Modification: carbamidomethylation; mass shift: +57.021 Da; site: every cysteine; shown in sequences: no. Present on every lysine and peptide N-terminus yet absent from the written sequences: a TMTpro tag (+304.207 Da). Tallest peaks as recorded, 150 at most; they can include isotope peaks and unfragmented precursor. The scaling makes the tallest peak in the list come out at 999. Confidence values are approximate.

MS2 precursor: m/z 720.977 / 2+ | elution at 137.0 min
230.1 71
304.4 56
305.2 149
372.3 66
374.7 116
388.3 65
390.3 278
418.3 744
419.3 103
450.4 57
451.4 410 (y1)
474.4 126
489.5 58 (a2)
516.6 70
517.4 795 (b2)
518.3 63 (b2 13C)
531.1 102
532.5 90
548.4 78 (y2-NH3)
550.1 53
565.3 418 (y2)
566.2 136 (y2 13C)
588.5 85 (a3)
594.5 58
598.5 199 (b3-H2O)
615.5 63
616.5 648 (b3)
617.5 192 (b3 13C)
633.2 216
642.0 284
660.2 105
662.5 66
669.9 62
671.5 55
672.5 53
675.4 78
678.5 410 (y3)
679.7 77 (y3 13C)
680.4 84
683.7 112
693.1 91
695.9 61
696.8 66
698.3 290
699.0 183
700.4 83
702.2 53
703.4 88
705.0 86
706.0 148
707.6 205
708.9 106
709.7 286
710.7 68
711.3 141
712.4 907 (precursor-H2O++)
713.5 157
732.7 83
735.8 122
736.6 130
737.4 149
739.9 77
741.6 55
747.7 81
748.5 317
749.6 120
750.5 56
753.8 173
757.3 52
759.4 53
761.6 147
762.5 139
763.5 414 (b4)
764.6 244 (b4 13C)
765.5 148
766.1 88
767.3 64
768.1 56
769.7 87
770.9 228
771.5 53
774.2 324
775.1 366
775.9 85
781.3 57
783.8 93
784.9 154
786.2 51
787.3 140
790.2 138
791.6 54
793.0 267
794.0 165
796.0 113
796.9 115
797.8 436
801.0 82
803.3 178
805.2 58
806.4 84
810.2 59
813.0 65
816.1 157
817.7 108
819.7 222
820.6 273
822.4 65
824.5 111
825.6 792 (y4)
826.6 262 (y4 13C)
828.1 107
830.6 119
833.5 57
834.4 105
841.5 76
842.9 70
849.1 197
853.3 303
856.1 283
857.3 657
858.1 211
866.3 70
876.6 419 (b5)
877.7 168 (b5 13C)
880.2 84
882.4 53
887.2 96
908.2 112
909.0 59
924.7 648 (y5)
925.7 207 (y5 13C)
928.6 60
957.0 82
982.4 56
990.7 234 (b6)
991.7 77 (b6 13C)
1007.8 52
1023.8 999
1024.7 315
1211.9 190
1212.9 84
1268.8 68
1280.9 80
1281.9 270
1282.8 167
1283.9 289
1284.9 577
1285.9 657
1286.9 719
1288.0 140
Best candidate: VIVFLNK
Reliability: 0.70
Alternative assignments: IVVFLNK, probability 0.20
These differ by one swap of neighbours.
Neutral mass: 1439.939 Da

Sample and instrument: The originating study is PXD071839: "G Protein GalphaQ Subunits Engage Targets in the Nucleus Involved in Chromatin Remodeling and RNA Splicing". The biological source of the sample is Homo sapiens. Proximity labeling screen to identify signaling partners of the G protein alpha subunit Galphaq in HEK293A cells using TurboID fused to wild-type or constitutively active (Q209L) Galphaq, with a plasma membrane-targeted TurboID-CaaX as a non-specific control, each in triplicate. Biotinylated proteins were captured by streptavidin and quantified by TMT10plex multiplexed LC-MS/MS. Sample conditions: strain: HEK293A; material: cells; extract: streptavidin pulldown of biotinylated proteins; multiplexed conditions: Galphaq(Q209L)-TurboID, Galphaq(wild type)-TurboID, TurboID-CaaX control. For digestion, trypsin was used. Acquired on Orbitrap Fusion with CID. Expect fragment mass errors of up to 0.5 m/z.